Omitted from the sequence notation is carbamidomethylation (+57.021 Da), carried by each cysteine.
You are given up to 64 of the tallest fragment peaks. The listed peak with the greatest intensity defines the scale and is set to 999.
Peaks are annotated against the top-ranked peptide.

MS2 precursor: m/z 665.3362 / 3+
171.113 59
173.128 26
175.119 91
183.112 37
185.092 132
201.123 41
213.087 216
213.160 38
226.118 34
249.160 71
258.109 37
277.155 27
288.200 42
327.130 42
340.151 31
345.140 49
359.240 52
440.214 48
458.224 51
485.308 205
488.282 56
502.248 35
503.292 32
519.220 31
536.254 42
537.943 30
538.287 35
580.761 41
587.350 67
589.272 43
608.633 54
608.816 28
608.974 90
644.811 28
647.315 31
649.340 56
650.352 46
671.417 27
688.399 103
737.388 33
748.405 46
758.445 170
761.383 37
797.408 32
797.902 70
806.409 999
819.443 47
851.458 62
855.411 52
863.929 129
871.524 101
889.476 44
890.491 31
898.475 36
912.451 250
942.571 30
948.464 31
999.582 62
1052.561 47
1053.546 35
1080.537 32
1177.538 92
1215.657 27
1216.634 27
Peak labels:
175.119: y1 +R
288.200: y2 +I
359.240: y3 +A
488.282: y4 +E
587.350: y5 +V
688.399: y6 +T
851.458: y7 +Y
806.409: y13++
863.929: y14++ +D
912.451: y15++ +P
608.633: y15+++
171.113: b2 +VA
797.408: y13-H2O++
797.902: y13-NH3++
855.411: y14-NH3++
185.092: internal PD-CO
213.087: internal PD
327.130: internal DQT-H2O
345.140: internal DQT
Sequence: VAPDPYRDQTYTVEAIR [firm]
Modified residues: none; Chemical formula: C88H136N24O29; Cleavages seen: 10 of 16; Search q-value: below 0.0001; Protein match: Putative outer membrane protein assembly factor BamD (bamD, O67310); Protein positions: 122-138; Measured neutral mass: 1992.987 Da
Apparently also in the isolation window: LSEGAISSVPQLK (2+), giving b2 201.123, b5 458.224, y4 485.308, y7 758.445, y8 871.524, y10 999.582, y12 1215.657

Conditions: The sample comes from Aquifex aeolicus. Experimental condition: strain: VF5; material: cells; medium: SME mineral medium with thiosulfate under H2/CO2; time: late exponential phase; extract: total protein extract (5% SDS), S-Trap digestion. Cleavage enzyme: trypsin. Instrument: Q Exactive, HCD.